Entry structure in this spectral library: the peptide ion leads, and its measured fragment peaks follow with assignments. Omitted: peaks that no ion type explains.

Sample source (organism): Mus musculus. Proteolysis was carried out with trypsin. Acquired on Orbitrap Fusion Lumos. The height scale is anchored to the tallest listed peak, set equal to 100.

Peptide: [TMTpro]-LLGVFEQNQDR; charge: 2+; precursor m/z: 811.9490
101.072 9 imm Q
112.088 9 imm R-NH3
120.081 30 imm F
158.094 9 y1-NH3
175.120 100 y1
243.110 10 internal QN
277.120 12 internal FE
290.148 9 y2
305.216 38 whole tag
390.305 38 a1
401.179 8 y3-NH3
405.180 7 internal FEQ
418.210 7 y3
418.301 71 b1
515.222 18 y4-NH3
531.384 24 b2
532.248 9 y4
588.406 37 b3
642.296 6 y5-H2O
643.282 14 y5-NH3
659.485 14 a4
660.307 45 y5
687.476 45 b4
789.354 10 y6
834.542 18 b5
919.396 6 y7-NH3
936.419 23 y7
963.587 13 b6
1035.488 9 y8
1092.507 42 y9
1205.595 54 y10
1448.769 8 b10
Probability correct: 99%

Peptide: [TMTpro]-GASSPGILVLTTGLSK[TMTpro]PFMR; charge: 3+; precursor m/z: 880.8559
120.081 8 imm F
155.082 11 internal PG
175.120 15 y1
268.166 11 internal PGI
305.214 11 whole tag
362.238 7 b1
433.273 12 b2
520.306 17 b3
533.257 4 y4-NH3
550.284 24 y4
579.348 8 a4
589.329 19 b4-H2O
607.340 52 b4
721.423 8 y10++
761.414 100 b6
777.959 5 y11++
846.502 15 a7
874.500 54 b7
982.587 7 y5
987.588 25 b8
1017.609 4 y16++
1052.616 4 y17-NH3++
1069.629 12 y6
1086.658 9 b9
1182.706 4 y7
1239.727 19 y8
1340.775 17 y9
1441.823 27 y10
1554.902 23 y11
1555.907 25 y11 M+1
1653.968 9 y12
1767.084 6 y13
Probability correct: 99%

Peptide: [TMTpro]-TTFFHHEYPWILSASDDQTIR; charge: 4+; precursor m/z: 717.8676
110.072 73 imm H
120.081 35 imm F
136.076 26 imm Y
159.092 15 imm W
175.120 39 y1
244.094 17 internal DQ
267.111 14 internal HE
284.141 16 internal PW
517.315 19 y4
538.275 19 b6++
602.808 100 b7++
632.337 20 y5
654.378 10 b3
684.342 95 b8++
732.861 14 b9++
747.362 18 y6
801.445 27 b4
825.916 13 b10++
826.418 16 b10++ M+1
834.400 46 y7
905.440 30 y8
938.513 51 b5
992.460 55 y9
1105.561 21 y10
Probability correct: 99%